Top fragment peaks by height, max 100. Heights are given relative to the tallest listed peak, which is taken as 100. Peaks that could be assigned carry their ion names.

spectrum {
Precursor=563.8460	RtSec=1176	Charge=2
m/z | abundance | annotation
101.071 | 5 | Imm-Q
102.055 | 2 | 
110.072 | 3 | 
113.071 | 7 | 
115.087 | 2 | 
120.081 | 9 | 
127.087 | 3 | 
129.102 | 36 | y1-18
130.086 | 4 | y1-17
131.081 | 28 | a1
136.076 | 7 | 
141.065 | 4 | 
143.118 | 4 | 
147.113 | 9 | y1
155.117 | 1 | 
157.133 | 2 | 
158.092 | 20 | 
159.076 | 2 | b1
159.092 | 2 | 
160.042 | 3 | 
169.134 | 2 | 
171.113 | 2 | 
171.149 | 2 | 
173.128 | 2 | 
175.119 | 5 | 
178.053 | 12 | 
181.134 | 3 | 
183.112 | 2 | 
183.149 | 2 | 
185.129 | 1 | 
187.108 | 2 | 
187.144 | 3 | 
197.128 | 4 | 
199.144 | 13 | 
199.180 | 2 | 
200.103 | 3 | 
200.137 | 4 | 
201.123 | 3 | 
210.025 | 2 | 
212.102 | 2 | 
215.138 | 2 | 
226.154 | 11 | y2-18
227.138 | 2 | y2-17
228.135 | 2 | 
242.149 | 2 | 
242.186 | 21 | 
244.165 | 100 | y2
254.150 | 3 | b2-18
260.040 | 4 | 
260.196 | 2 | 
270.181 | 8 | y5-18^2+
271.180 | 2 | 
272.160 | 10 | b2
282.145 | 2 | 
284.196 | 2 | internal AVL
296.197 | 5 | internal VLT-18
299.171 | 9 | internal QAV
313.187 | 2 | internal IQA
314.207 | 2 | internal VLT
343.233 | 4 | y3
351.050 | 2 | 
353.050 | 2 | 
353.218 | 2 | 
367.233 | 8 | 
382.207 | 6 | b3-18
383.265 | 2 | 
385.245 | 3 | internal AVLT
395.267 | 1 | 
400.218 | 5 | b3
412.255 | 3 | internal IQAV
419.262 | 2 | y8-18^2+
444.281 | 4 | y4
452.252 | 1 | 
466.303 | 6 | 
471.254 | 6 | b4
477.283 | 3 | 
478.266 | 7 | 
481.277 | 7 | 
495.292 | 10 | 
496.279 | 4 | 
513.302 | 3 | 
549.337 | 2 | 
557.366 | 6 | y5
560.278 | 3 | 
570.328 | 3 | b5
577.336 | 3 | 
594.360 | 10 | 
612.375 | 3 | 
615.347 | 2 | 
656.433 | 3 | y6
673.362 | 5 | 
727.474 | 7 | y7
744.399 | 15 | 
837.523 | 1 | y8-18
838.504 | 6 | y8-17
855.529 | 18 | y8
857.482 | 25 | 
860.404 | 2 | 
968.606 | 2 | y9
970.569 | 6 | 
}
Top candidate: [+57.0215]-TIQAVLTVPK, fairly high, 85%
Modifications: carbamidomethylation on the N-terminus; Elemental formula: C51H91N13O15; Precursor error: +1.5 ppm; Cleavages seen: 9 of 9; Neutral mass: 1125.677 Da; Residues whose order the peaks leave open: none

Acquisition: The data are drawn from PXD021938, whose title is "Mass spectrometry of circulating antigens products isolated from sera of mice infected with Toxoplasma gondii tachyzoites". For digestion, trypsin was used. Instrument: Q Exactive HF.